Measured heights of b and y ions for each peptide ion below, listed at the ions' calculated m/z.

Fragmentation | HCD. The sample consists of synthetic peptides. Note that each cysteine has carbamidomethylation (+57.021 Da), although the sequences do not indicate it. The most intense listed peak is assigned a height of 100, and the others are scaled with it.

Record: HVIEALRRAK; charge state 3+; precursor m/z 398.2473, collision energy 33
528.338|100 [y9++]
478.804|78 [y8++]
237.135|35 [b2]
357.740|21 [y6++]
147.113|19 [y1]
422.262|8 [y7++]
350.219|7 [b3]
374.251|5 [y3]
550.298|5 [b5]
240.134|4 [b4++]
218.150|3 [y2]
843.516|3 [y7]

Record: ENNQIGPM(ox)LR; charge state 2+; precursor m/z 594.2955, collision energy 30
589.313|100 [y5]
702.397|33 [y6]
532.291|19 [y4]
486.194|9 [b4]
830.455|8 [y7]
244.093|6 [b2]
599.278|6 [b5]
944.498|6 [y8]
175.119|5 [y1]
358.136|5 [b3]
288.203|3 [y2]
1013.472|1 [b9]

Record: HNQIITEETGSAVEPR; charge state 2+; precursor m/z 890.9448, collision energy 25
252.109|100 [b2]
493.252|89 [b4]
1175.554|86 [y11]
272.172|79 [y2]
606.336|78 [b5]
1288.638|74 [y12]
380.168|41 [b3]
945.464|39 [y9]
1401.722|38 [y13]
1529.781|37 [y14]
401.214|36 [y3]
816.421|34 [y8]
1074.506|34 [y10]
1509.718|30 [b14]
1380.675|27 [b13]
715.373|23 [y7]
836.426|22 [b7]
965.469|21 [b8]
707.383|10 [b6]

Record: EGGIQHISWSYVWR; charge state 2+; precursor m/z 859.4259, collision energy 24
983.473|100 [y7]
735.378|59 [b7]
1233.616|42 [y9]
622.294|32 [b6]
1096.557|30 [y8]
794.905|24 [y13++]
710.362|18 [y5]
896.441|17 [y6]
175.119|15 [y1]
361.198|14 [y2]
1357.654|12 [b12]
1361.675|12 [y10]
617.312|11 [y9++]
681.341|11 [y10++]
244.093|10 [b3]
485.235|8 [b5]
822.410|8 [b8]
1095.522|8 [b10]
766.394|6 [y12++]

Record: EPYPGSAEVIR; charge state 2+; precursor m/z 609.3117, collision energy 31
828.457|100 [y8]
414.732|95 [y8++]
731.405|44 [y7]
674.383|16 [y6]
587.351|15 [y5]
991.521|15 [y9]
496.264|14 [y9++]
516.314|8 [y4]
175.119|7 [y1]
387.271|6 [y3]
227.103|5 [b2]
288.203|4 [y2]
390.166|2 [b3]

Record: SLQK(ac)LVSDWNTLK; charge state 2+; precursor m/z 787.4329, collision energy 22
863.426|100 [y7]
962.494|84 [y8]
687.375|76 [y11++]
612.372|50 [b5]
711.440|49 [b6]
1075.578|48 [y9]
499.287|40 [b4]
1245.684|31 [y10]
776.394|23 [y6]
147.113|14 [y1]
475.287|14 [y4]
661.367|13 [y5]
329.182|12 [b3]
798.472|11 [b7]
361.245|9 [y3]
1427.753|9 [b12]
260.197|8 [y2]
913.499|7 [b8]
1099.578|7 [b9]
201.123|6 [b2]
1314.669|6 [b11]
623.346|5 [y10++]
1213.621|5 [b10]
1373.742|4 [y11]
743.917|2 [y12++]

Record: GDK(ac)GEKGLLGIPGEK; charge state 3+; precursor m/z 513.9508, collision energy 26
430.230|100 [y4]
600.335|82 [y6]
599.346|59 [y12++]
827.426|40 [b8]
713.419|33 [y7]
684.398|29 [y13++]
997.531|22 [b10]
343.161|15 [b3]
215.618|14 [y4++]
357.213|12 [y7++]
414.217|10 [b8++]
543.314|8 [y5]
470.759|7 [b9++]
506.314|7 [y10++]
499.269|6 [b10++]
883.525|6 [y9]
173.056|5 [b2]
529.225|4 [b5]
940.510|4 [b9]
1110.615|4 [b11]
147.113|3 [y1]
333.177|3 [y3]
657.320|3 [b6]
276.155|2 [y2]
555.811|2 [b11++]
570.835|2 [y11++]
826.503|2 [y8]
272.160|1 [y5++]
357.674|1 [b7++]

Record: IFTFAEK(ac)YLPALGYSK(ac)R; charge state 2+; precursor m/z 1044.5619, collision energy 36
933.515|100 [y8]
1209.663|39 [y10]
1046.599|28 [y9]
1508.811|16 [y12]
1379.768|14 [y11]
652.341|12 [y5]
175.119|11 [y1]
261.160|11 [b2]
765.425|6 [y6]
362.207|5 [b3]
836.462|5 [y7]
1579.848|5 [y13]

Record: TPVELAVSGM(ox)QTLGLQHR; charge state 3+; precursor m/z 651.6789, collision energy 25
828.430|100 [y15++]
707.367|91 [y13++]
610.342|88 [y5]
763.909|81 [y14++]
1129.556|75 [b11]
877.965|69 [y16++]
671.848|59 [y12++]
622.314|50 [y11++]
611.340|44 [b6]
723.426|44 [y6]
427.219|31 [b4]
298.176|28 [b3]
540.303|28 [b5]
824.474|28 [y7]
199.108|25 [b2]
578.798|25 [y10++]
710.408|22 [b7]
312.178|16 [y2]
175.119|9 [y1]
440.236|9 [y3]
952.532|9 [y8]
305.675|6 [y5++]
362.217|6 [y6++]

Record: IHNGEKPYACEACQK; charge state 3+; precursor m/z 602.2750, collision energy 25
777.837|100 [y13++]
251.150|43 [b2]
720.816|14 [y12++]
1126.466|11 [y9]
365.193|6 [b3]
505.756|6 [b9++]
563.736|6 [y9++]
795.312|6 [y6]
866.349|6 [y7]
147.113|3 [y1]
635.282|3 [y5]

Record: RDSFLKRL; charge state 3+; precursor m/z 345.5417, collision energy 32
416.298|100 [y3]
359.167|71 [b3]
506.236|43 [b4]
529.382|43 [y4]
272.135|37 [b2]
288.203|18 [y2]
382.245|4 [y6++]
132.102|3 [y1]
676.450|3 [y5]
265.195|2 [y4++]
619.320|2 [b5]
763.482|2 [y6]